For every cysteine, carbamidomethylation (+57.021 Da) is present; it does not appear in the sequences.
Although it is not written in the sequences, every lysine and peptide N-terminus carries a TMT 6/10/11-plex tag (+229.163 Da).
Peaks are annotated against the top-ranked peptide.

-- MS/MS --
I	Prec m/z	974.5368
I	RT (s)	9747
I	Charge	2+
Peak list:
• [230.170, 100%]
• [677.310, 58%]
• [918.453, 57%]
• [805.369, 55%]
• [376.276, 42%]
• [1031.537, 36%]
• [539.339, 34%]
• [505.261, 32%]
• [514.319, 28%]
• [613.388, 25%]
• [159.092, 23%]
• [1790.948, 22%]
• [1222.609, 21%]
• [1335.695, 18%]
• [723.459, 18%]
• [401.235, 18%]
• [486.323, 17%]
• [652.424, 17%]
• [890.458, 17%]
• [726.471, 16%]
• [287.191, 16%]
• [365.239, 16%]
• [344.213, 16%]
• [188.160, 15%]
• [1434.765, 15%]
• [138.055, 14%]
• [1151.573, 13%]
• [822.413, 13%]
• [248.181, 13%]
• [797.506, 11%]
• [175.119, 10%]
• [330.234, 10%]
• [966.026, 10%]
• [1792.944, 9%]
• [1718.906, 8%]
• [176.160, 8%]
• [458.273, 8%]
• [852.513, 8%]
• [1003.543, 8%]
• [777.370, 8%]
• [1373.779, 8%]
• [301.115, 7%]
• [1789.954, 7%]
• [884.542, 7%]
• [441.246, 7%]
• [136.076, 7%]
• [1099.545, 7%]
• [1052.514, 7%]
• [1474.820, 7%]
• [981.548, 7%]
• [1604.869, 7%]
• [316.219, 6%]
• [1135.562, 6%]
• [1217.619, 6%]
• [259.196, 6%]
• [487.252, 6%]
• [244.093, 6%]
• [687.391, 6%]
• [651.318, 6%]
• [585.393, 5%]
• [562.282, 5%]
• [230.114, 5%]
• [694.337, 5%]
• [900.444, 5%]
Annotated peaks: 175.119: y1, 458.273: y4, 822.413: y7, 1151.573: y10, 1222.609: y11, 1335.695: y12, 1434.765: y13, 1604.869: y15, 344.213: b1, 401.235: b2, 514.319: b3, 613.388: b4, 726.471: b5, 797.506: b6, 884.542: b7, 441.246: y4-NH3, 316.219: a1, 486.323: a3, 585.393: a4, 966.026: prec-NH3 2+, 136.076: Imm-Y, 230.170: intact tag
ID: NGLVIASLENYSPVSR
P(correct): 99%
Other candidates: none
Error: -1.9 ppm
Explained intensity: 37%
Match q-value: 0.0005
From protein: Cytochrome b-c1 complex subunit 2, mitochondrial (UQCRC2, P22695)
Location: 45-60
Organism: Homo sapiens
Precursor neutral mass: 1947.059 Da
Peptide ends: one end was not made by the enzyme
Order not shown by the fragments: L8-E9, N10-S12, P13-S15

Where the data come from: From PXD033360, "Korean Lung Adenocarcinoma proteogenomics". The biological material was derived from Homo sapiens. Experimental condition: material: lung tissue; clinical group: never-smoker lung adenocarcinoma without EGFR or ALK alteration; extract: tryptic peptides, high-pH reversed-phase fraction, global proteome; fraction: 8. Enzyme: trypsin. The measurements used Q Exactive as the mass spectrometer and HCD for fragmentation.